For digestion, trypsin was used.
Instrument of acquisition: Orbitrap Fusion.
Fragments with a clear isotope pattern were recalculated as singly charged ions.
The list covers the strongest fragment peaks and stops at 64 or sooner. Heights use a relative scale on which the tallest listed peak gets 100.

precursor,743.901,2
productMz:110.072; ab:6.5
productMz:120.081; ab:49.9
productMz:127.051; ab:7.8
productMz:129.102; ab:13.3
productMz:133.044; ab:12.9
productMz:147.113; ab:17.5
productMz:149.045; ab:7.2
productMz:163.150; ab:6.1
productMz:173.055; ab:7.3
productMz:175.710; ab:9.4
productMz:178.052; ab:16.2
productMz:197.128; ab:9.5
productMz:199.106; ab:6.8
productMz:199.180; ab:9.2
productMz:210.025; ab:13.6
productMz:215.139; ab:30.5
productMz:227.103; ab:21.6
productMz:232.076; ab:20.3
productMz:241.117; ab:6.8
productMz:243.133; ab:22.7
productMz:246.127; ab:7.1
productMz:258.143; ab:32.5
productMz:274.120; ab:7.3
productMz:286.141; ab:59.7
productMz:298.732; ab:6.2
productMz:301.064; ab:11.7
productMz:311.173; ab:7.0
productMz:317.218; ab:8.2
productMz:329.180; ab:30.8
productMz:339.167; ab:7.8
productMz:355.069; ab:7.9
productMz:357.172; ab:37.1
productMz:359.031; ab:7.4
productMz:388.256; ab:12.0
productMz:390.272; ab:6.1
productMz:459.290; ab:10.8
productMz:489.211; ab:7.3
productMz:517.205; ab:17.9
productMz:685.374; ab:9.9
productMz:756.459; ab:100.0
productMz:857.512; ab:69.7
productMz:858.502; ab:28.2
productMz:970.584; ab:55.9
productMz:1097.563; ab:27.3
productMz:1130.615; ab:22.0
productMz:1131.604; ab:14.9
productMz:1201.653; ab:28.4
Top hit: N[+0.9840]GLAC[+57.0215]ITPLSAAGLK, firm, 98%
Formula: C64H111N17O21S
Theoretical neutral mass: 1485.7861 Da
Intensity explained: 68%
Bond coverage: 10 of 14
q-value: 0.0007
Observed mass: 1485.787 Da
Order not fixed by the main ion series: N1-G2, P8-S10, G13-L14
Peak labels:
756.459: y8
857.512: y9
286.141: b3
970.584: y10
357.172: b4
258.143: a3
329.180: a4
215.139: int(IT)
1201.653: y12
1130.615: y11
232.076: int(AC[+57.0215])
517.205: b5
147.113: y1
129.102: y1-18
133.044: imm. C(cam)
388.256: y4
459.290: y5
197.128: int(IT-18)
317.218: y3
339.167: b4-18
173.055: b2
274.120: int(C[+57.0215]I)
489.211: a5
246.127: int(C[+57.0215]I-28)
199.106: int(TP)